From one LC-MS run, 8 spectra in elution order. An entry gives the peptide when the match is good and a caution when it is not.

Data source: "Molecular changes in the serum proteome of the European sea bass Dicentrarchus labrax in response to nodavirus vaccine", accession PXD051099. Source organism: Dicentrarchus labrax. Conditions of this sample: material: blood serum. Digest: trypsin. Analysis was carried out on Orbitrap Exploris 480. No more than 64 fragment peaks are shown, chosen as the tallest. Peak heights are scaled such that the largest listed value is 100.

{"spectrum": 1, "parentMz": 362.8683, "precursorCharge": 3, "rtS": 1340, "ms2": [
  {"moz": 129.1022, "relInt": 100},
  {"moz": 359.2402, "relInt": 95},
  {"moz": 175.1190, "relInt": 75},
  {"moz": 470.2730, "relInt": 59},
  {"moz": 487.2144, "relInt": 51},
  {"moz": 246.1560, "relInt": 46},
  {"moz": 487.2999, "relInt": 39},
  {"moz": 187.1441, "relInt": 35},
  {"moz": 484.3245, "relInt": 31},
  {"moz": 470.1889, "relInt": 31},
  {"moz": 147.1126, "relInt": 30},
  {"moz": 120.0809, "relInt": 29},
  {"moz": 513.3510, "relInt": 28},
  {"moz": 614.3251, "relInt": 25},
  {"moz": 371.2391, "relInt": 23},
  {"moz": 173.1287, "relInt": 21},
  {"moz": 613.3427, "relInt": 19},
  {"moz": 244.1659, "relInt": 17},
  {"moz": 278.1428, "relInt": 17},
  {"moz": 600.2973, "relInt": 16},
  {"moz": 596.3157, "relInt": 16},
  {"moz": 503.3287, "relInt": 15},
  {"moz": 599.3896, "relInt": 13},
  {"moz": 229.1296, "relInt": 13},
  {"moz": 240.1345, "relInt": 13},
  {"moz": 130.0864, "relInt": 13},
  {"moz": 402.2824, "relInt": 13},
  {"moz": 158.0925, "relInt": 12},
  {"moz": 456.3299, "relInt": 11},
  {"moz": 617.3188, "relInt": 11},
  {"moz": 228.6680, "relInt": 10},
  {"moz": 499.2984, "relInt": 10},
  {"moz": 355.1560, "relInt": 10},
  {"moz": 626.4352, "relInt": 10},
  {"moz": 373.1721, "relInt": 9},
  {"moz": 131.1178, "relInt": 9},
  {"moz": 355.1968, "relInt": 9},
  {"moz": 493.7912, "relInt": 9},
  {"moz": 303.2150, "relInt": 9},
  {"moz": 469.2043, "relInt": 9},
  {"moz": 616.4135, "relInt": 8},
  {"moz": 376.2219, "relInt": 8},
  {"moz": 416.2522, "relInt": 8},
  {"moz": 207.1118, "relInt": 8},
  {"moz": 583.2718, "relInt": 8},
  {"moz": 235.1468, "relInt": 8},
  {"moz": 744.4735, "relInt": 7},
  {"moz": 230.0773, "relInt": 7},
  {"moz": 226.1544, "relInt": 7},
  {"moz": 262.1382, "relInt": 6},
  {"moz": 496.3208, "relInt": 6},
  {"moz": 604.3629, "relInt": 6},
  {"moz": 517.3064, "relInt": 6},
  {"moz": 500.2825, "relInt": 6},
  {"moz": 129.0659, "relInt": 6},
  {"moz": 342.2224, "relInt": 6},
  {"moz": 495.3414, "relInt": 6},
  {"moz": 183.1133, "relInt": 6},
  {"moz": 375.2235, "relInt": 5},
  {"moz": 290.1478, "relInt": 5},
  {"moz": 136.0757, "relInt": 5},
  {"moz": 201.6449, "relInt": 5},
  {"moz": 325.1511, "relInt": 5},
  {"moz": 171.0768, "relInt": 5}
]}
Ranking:
- KEDNLQLAR [99%]
Peak identities:
m/z 158.0925: y1-NH3
m/z 175.1190: y1
m/z 229.1296: y2-NH3
m/z 230.0773: internal DN
m/z 240.1345: b2-H2O
m/z 246.1560: y2
m/z 359.2402: y3
m/z 373.1721: b3
m/z 469.2043: b4-H2O
m/z 470.1889: b4-NH3
m/z 470.2730: y4-NH3
m/z 487.2144: b4
m/z 487.2999: y4
m/z 583.2718: b5-NH3
m/z 600.2973: b5

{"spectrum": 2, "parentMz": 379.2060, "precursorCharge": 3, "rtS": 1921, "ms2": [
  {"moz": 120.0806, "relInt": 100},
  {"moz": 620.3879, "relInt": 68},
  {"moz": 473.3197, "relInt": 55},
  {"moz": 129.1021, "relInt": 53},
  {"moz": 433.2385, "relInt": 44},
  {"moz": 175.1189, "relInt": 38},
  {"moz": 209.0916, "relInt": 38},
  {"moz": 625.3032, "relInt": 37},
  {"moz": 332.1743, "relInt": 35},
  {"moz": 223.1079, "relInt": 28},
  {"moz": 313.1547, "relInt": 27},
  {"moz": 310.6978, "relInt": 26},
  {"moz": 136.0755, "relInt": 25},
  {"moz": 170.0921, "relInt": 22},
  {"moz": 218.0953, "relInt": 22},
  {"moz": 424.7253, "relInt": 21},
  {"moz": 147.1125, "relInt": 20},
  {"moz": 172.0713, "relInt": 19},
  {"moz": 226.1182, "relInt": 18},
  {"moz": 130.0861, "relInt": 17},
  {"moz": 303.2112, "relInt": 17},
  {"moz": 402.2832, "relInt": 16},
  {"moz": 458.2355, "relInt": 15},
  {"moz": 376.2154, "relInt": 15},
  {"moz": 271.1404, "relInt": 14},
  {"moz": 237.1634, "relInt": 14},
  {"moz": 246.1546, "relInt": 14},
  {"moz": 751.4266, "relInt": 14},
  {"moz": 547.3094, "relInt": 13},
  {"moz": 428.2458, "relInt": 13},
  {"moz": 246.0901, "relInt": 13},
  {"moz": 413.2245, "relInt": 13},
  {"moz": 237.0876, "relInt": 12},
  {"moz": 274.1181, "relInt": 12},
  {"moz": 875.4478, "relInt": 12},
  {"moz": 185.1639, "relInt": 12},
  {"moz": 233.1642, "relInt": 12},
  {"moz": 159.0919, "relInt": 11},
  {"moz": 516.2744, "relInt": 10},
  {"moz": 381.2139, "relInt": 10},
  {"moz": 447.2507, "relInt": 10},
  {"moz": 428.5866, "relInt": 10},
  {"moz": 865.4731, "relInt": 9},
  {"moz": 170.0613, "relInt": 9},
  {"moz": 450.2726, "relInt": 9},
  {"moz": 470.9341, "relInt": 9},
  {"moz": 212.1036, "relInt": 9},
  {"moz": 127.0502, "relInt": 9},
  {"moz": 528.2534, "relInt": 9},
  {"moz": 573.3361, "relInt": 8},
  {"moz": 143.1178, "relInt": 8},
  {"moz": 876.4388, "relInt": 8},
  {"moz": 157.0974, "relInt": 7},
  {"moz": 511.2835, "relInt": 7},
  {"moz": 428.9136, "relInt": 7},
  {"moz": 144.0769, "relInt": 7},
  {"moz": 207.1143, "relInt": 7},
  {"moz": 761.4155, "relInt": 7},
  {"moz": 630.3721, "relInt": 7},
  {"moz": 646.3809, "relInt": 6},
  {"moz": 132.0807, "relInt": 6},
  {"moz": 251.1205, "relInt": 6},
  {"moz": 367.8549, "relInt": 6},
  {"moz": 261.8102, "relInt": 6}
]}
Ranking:
- NVGFMINGKR [80%]
- NVGFMNIGKR [5%]
Peak identities (first sequence):
m/z 120.0806: Imm-F
m/z 175.1189: y1
m/z 271.1404: b3
m/z 303.2112: y2
m/z 424.7253: y7-NH3^2
m/z 433.2385: y7^2
m/z 511.2835: y9^2
m/z 865.4731: y7

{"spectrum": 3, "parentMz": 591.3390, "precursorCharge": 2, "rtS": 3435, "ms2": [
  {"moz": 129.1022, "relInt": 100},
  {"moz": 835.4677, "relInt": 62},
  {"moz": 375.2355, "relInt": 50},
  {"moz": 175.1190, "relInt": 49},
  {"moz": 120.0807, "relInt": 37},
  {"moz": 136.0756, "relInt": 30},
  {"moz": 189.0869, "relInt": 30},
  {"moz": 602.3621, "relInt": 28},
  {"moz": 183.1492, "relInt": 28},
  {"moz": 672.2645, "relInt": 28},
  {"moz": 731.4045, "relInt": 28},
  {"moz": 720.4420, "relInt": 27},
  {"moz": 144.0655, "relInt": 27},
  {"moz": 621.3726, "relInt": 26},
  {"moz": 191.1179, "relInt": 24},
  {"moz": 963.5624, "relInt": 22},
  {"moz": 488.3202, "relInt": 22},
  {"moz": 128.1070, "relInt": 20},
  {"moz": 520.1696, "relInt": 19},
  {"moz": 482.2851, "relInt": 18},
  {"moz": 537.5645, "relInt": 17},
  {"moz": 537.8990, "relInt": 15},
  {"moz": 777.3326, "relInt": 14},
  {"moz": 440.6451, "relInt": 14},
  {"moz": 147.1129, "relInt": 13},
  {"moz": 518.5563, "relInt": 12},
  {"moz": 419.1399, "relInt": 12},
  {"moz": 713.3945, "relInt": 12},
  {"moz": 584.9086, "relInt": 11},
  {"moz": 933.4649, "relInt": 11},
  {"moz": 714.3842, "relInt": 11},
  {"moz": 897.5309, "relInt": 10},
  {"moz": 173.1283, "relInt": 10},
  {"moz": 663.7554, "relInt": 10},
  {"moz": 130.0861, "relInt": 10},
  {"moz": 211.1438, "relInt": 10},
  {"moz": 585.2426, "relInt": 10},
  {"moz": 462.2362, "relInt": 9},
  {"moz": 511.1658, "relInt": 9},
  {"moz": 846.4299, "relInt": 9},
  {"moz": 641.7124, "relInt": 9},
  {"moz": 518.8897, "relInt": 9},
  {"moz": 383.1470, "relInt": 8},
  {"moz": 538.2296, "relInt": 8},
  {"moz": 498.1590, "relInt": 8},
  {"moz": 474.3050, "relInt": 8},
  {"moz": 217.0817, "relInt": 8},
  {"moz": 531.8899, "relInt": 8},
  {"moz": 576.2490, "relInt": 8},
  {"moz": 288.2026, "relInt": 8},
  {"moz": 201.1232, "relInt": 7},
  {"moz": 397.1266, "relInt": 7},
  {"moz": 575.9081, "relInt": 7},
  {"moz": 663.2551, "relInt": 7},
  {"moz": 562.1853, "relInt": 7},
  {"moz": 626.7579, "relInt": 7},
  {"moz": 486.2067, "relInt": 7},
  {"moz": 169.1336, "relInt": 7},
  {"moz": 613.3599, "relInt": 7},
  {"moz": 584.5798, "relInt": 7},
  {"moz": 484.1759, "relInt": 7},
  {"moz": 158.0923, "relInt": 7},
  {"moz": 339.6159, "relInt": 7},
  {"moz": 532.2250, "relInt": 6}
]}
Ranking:
- AFKDVFVSLR [99%]
From protein: Complement C4B (Chido/Rodgers blood group) (LOC127366977, A0A8C4ES51) | Position in protein: 813-822
Peak identities:
m/z 120.0807: Imm-F
m/z 158.0923: y1-NH3
m/z 175.1190: y1
m/z 191.1179: a2
m/z 288.2026: y2
m/z 375.2355: y3
m/z 462.2362: b4
m/z 474.3050: y4
m/z 482.2851: y8^2
m/z 621.3726: y5
m/z 720.4420: y6
m/z 835.4677: y7
m/z 963.5624: y8

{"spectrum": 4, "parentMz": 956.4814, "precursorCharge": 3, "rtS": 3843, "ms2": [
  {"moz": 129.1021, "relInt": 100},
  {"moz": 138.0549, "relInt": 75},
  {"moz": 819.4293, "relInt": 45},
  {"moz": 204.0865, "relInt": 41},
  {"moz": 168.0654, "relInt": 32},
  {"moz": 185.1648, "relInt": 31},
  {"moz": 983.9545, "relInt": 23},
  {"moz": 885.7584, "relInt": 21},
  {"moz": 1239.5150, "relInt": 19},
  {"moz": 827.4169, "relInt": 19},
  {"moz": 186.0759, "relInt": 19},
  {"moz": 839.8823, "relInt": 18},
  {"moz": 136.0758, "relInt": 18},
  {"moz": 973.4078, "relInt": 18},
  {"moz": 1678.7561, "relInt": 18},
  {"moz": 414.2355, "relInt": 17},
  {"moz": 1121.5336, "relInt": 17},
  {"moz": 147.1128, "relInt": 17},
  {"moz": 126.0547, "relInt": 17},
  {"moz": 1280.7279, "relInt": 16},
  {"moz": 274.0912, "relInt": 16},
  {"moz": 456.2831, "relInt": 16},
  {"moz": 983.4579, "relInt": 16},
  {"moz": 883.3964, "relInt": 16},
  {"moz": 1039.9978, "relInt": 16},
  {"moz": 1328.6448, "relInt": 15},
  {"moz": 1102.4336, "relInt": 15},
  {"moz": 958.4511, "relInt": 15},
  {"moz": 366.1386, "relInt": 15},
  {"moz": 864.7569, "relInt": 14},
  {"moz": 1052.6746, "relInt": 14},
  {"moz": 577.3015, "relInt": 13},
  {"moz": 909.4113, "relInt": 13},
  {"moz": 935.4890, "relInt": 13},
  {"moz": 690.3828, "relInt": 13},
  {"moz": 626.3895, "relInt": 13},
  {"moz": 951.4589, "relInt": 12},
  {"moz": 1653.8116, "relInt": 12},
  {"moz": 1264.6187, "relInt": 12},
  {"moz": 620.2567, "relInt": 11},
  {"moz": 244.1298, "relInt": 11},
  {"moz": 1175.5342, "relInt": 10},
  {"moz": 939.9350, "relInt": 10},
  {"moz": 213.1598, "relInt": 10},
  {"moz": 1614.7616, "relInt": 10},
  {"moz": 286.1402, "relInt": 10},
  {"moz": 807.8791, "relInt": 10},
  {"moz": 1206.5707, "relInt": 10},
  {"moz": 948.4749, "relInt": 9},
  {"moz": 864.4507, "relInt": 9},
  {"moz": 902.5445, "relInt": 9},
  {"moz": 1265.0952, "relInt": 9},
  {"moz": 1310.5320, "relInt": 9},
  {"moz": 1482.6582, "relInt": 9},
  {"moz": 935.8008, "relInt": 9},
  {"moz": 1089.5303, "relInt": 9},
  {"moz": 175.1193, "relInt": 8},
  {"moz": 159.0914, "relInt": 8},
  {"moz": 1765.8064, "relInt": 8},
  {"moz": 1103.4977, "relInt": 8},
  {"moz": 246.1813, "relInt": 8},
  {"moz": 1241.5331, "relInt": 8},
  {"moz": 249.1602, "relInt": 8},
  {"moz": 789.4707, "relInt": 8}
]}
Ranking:
- VIKDGLYLSLSPVTAAHEGEYAC[Carbamidomethyl]M[Oxidation]VK [99%]
From protein: Serpin peptidase inhibitor, clade G (C1 inhibitor), member 1 (serping1, A0A8C4IUI1) | Position in protein: 66-91
Peak identities:
m/z 129.1021: y1-H2O
m/z 136.0758: Imm-Y
m/z 147.1128: y1
m/z 185.1648: a2
m/z 213.1598: b2
m/z 244.1298: internal TAA
m/z 246.1813: y2
m/z 286.1402: internal DGL
m/z 414.2355: internal IKDG
m/z 456.2831: b4
m/z 620.2567: y10^2
m/z 626.3895: b6
m/z 807.8791: y15-CH4SO^2
m/z 839.8823: y15^2
m/z 883.3964: y16^2
m/z 902.5445: b8
m/z 909.4113: y8-CH4SO
m/z 939.9350: y17^2
m/z 951.4589: y18-CH4SO^2
m/z 973.4078: y8
m/z 983.4579: y18^2
m/z 983.9545: y18^2 M+1
m/z 1039.9978: y19^2
m/z 1089.5303: y20-CH4SO^2
m/z 1102.4336: y9
m/z 1121.5336: y20^2
m/z 1206.5707: y22^2
m/z 1239.5150: y10
m/z 1310.5320: y11
m/z 1482.6582: y13
m/z 1614.7616: y15-CH4SO
m/z 1678.7561: y15
m/z 1765.8064: y16

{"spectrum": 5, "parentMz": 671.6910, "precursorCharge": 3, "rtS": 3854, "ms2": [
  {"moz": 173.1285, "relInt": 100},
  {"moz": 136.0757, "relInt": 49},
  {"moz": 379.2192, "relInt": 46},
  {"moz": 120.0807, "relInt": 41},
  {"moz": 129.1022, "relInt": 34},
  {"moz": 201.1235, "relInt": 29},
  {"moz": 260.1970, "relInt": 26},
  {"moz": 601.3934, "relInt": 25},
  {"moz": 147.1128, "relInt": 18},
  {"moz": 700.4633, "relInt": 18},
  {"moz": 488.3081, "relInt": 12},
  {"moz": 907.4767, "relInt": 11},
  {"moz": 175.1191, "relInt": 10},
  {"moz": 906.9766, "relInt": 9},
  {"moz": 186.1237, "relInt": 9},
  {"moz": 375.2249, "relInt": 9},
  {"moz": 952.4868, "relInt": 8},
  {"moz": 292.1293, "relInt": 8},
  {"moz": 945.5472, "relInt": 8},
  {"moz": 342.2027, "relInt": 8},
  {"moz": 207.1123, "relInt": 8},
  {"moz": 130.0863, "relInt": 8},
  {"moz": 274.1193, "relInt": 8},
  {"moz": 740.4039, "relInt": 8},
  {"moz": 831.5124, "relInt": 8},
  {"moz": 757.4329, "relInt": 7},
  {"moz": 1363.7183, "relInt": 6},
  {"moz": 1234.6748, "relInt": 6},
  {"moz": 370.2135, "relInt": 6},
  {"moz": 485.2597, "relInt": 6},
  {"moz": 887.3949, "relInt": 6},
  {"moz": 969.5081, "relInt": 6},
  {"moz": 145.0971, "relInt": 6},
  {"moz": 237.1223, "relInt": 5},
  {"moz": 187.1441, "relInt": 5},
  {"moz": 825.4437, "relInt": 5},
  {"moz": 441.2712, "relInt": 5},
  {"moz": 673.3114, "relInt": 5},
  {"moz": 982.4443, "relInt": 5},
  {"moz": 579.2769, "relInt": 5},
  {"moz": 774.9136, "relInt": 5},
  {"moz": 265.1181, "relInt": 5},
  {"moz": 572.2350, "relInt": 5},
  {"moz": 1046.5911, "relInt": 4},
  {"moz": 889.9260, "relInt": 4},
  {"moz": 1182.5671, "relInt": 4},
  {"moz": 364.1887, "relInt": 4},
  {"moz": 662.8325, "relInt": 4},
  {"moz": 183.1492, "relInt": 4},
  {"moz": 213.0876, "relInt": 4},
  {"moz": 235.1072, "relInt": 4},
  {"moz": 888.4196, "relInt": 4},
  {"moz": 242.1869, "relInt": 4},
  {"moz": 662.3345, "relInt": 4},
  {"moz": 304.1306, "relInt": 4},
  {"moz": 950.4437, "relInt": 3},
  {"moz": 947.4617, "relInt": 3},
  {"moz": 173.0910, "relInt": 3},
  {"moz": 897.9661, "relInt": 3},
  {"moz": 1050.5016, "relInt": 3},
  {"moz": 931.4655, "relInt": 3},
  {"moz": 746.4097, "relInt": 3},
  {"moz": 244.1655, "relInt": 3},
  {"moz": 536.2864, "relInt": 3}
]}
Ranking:
- SLYTGKESTTNMVILDIK [99%]
From protein: Alpha-2-macroglobulin (LOC127362163, A0A8P4KEH9) | Position in protein: 1360-1377
Peak identities:
m/z 129.1022: y1-H2O
m/z 130.0863: y1-NH3
m/z 136.0757: Imm-Y
m/z 147.1128: y1
m/z 173.1285: a2
m/z 186.1237: internal GK
m/z 201.1235: b2
m/z 237.1223: internal YT-CO
m/z 242.1869: y2-H2O
m/z 260.1970: y2
m/z 265.1181: internal YT
m/z 342.2027: internal ILD
m/z 364.1887: b3
m/z 375.2249: y3
m/z 441.2712: internal VILD
m/z 488.3081: y4
m/z 601.3934: y5
m/z 700.4633: y6
m/z 746.4097: y13^2
m/z 774.9136: y14^2
m/z 825.4437: y15^2
m/z 897.9661: y16-H2O^2
m/z 906.9766: y16^2
m/z 907.4767: y16^2 M+1
m/z 945.5472: y8
m/z 950.4437: b9-NH3
m/z 1046.5911: y9
m/z 1182.5671: b11
m/z 1234.6748: y11
m/z 1363.7183: y12

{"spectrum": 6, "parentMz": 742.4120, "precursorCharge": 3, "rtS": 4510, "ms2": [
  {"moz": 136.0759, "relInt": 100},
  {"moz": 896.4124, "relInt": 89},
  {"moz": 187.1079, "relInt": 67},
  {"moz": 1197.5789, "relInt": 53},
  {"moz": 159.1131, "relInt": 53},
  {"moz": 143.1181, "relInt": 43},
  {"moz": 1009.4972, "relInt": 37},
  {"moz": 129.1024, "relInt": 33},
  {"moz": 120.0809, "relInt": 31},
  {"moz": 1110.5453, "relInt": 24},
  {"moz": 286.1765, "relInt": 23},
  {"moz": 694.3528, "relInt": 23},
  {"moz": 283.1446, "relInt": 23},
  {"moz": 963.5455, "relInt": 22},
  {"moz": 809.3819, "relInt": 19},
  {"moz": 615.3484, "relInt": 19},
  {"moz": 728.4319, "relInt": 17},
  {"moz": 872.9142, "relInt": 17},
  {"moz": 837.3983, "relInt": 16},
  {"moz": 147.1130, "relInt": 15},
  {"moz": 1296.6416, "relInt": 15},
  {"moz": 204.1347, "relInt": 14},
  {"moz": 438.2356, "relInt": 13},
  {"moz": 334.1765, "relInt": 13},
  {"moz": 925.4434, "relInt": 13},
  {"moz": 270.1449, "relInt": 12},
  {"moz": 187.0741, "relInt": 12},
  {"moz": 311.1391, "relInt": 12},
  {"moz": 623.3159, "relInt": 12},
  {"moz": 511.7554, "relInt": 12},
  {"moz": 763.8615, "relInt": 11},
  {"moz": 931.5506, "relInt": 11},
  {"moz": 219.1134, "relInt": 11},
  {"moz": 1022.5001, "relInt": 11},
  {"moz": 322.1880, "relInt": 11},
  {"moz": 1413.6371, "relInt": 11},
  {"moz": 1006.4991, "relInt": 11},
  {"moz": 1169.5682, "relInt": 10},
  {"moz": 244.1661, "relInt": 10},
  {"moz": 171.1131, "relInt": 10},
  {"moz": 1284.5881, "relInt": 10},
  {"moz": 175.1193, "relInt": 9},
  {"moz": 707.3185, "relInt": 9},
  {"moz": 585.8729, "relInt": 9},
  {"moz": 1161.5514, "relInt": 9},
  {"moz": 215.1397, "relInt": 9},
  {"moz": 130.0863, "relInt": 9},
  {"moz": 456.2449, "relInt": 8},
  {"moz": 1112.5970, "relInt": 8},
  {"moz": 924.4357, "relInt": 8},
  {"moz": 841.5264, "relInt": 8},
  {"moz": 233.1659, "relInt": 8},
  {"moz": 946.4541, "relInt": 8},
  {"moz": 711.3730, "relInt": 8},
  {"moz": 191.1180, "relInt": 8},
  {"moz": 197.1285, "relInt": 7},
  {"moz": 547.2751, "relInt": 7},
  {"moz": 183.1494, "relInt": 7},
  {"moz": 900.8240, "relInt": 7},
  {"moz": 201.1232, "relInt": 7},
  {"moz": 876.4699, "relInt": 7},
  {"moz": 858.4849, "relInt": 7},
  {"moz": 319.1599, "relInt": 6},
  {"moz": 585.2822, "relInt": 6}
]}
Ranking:
- EGIPLM[Oxidation]QISKGDVLISVAGGPK [90%]
From protein: Sex hormone-binding globulin (shbg, Q5MNV9) | Position in protein: 101-122
Peak identities:
m/z 129.1024: y1-H2O
m/z 130.0863: y1-NH3
m/z 147.1130: y1
m/z 187.0741: b2
m/z 244.1661: y2
m/z 615.3484: y7
m/z 728.4319: y8
m/z 841.5264: y9
m/z 858.4849: y17^2
m/z 931.5506: y19-CH4SO^2
m/z 963.5455: y19^2

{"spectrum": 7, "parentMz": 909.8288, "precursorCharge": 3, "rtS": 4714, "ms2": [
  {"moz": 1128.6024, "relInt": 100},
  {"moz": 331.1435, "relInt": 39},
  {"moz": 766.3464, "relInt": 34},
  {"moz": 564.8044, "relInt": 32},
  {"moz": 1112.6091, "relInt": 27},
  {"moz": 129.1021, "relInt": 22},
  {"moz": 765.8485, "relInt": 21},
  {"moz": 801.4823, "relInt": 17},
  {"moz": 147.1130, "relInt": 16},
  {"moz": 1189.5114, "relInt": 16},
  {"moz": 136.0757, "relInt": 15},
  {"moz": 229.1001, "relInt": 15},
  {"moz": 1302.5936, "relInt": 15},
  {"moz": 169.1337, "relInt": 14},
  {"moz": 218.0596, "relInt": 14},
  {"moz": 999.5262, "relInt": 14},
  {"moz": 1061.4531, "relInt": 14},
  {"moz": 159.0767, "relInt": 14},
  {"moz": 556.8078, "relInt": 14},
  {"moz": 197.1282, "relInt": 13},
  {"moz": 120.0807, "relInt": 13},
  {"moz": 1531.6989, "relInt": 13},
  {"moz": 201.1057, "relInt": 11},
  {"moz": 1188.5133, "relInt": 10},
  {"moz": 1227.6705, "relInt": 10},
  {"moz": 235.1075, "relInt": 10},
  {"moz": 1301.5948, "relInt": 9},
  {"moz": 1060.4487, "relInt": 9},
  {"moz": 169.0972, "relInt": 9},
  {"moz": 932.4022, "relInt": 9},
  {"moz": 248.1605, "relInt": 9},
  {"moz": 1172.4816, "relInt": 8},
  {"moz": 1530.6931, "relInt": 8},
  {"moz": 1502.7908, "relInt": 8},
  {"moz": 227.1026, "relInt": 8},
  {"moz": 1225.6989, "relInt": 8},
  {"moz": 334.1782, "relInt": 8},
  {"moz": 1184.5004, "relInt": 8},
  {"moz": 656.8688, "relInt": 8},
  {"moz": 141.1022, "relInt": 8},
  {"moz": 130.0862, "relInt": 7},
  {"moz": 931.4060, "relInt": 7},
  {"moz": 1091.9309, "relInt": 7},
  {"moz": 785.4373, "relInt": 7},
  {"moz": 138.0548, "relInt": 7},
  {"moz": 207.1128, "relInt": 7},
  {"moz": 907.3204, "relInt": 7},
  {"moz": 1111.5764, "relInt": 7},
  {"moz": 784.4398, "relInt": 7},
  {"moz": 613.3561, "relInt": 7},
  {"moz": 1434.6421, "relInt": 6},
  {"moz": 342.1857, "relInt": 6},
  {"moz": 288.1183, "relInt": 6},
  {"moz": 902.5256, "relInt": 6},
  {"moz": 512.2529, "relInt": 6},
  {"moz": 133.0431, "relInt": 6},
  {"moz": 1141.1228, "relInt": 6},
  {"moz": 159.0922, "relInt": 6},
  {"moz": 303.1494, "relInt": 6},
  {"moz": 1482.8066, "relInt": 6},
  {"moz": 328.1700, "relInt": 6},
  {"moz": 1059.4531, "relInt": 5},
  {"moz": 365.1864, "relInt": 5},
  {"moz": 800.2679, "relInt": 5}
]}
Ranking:
- SFVISHITNILSSTVPETQELRQK [90%]
Peak identities:
m/z 120.0807: Imm-F
m/z 129.1021: y1-H2O
m/z 130.0862: y1-NH3
m/z 147.1130: y1
m/z 207.1128: a2
m/z 235.1075: b2
m/z 334.1782: b3
m/z 556.8078: b10^2
m/z 564.8044: y9^2
m/z 613.3561: b11^2
m/z 656.8688: b12^2
m/z 784.4398: b7
m/z 999.5262: b9
m/z 1111.5764: y9-NH3
m/z 1112.6091: b10
m/z 1128.6024: y9
m/z 1141.1228: y20^2
m/z 1225.6989: b11
m/z 1227.6705: y10
m/z 1482.8066: b14-H2O
m/z 1502.7908: y13
Probably co-isolated: TGEPMLQESMAEFSMK, charge 2, m/z 908.40; its peaks: b2 159.0767, b3 288.1183, y3 365.1864, y4 512.2529, y9 1059.4531

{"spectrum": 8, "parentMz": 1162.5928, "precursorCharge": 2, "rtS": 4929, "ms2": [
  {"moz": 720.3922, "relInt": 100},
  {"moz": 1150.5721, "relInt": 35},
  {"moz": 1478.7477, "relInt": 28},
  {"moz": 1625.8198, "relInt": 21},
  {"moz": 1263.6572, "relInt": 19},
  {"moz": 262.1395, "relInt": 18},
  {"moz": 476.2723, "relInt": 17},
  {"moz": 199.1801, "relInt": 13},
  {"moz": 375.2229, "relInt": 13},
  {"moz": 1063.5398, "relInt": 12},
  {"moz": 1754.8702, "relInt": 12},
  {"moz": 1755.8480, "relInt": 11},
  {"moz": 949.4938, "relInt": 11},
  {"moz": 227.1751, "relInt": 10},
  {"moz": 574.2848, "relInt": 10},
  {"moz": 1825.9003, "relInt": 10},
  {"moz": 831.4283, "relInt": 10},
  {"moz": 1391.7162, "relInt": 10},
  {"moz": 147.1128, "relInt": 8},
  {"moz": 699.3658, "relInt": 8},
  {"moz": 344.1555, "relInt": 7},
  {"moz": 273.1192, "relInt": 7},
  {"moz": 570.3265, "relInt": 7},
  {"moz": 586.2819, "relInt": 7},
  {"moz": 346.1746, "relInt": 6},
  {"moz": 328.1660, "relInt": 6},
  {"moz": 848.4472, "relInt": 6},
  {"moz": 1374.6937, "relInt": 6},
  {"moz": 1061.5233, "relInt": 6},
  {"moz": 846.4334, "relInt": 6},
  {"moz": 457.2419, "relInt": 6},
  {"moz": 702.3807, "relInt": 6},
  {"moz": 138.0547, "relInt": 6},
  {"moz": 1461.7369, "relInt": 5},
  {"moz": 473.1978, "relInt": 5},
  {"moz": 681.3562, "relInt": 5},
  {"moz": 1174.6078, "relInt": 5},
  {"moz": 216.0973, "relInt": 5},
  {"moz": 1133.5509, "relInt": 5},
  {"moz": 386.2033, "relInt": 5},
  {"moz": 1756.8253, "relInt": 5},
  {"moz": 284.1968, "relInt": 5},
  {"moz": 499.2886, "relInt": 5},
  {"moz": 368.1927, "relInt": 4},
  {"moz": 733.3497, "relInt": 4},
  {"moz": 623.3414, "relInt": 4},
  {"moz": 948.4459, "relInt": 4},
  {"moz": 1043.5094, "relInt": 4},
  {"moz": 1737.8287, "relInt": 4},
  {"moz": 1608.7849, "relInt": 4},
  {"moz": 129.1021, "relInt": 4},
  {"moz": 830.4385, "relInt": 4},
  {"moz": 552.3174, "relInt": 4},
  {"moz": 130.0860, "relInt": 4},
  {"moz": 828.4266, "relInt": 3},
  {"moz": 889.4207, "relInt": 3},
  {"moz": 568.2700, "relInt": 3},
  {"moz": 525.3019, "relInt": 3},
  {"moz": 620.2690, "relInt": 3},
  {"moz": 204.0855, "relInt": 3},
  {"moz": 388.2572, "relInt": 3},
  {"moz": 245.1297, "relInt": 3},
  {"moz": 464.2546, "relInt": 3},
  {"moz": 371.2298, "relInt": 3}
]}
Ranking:
- LLGSQAEFSQLSNTQPFTIDK [99%]
From protein: Angiotensinogen (agt, A0A8C4E112) | Position in protein: 384-404
Peak identities:
m/z 129.1021: y1-H2O
m/z 130.0860: y1-NH3
m/z 147.1128: y1
m/z 199.1801: a2
m/z 216.0973: internal SQ
m/z 227.1751: b2
m/z 245.1297: internal PF
m/z 262.1395: y2
m/z 273.1192: internal GSQ
m/z 284.1968: b3
m/z 328.1660: internal PFT-H2O
m/z 344.1555: internal NTQ
m/z 346.1746: internal PFT
m/z 371.2298: b4
m/z 375.2229: y3
m/z 386.2033: internal LGSQ
m/z 476.2723: y4
m/z 499.2886: b5
m/z 552.3174: b6-H2O
m/z 570.3265: b6
m/z 574.2848: internal PFTID
m/z 623.3414: y5
m/z 681.3562: b7-H2O
m/z 699.3658: b7
m/z 702.3807: y6-H2O
m/z 720.3922: y6
m/z 828.4266: b8-H2O
m/z 830.4385: y7-H2O
m/z 831.4283: y7-NH3
m/z 846.4334: b8
m/z 848.4472: y7
m/z 949.4938: y8
m/z 1043.5094: b10-H2O
m/z 1061.5233: b10
m/z 1063.5398: y9
m/z 1133.5509: y10-NH3
m/z 1150.5721: y10
m/z 1174.6078: b11
m/z 1263.6572: y11
m/z 1374.6937: y12-NH3
m/z 1391.7162: y12
m/z 1461.7369: y13-NH3
m/z 1478.7477: y13
m/z 1608.7849: y14-NH3
m/z 1625.8198: y14
m/z 1737.8287: y15-NH3
m/z 1754.8702: y15
m/z 1825.9003: y16